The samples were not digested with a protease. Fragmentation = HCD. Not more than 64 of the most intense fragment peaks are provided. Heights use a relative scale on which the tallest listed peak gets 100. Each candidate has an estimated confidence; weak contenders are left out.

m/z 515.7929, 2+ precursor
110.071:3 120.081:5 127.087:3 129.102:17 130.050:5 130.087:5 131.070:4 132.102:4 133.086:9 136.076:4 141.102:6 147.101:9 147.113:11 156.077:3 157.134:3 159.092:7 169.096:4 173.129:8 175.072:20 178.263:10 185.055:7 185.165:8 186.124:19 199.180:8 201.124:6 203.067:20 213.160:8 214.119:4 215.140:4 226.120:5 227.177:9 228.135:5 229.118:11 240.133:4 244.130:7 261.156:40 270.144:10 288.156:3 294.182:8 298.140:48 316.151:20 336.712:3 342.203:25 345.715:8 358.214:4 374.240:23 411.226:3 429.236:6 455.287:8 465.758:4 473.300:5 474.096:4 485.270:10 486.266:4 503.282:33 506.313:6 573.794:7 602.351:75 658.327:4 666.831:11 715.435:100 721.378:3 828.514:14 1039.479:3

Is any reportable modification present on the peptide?
No, nothing to report.

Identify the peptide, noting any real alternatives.
DSILVEINK
ID confidence: almost certain
Runners-up: none found

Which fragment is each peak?
m/z 147.113: y1
m/z 261.156: y2
m/z 374.240: y3
m/z 503.282: y4
m/z 602.351: y5
m/z 715.435: y6
m/z 828.514: y7
m/z 203.067: b2
m/z 316.151: b3
m/z 429.236: b4
m/z 129.102: y1-18
m/z 130.087: y1-17
m/z 244.130: y2-17
m/z 485.270: y4-18
m/z 185.055: b2-18
m/z 298.140: b3-18
m/z 411.226: b4-18
m/z 175.072: a2
m/z 288.156: a3
m/z 173.129: internal-SI-28
m/z 185.165: internal-LV-28
m/z 199.180: internal-IL-28
m/z 201.124: internal-SI
m/z 213.160: internal-LV
m/z 227.177: internal-IL
m/z 228.135: internal-IN
m/z 229.118: internal-VE
m/z 342.203: internal-LVE
m/z 455.287: internal-ILVE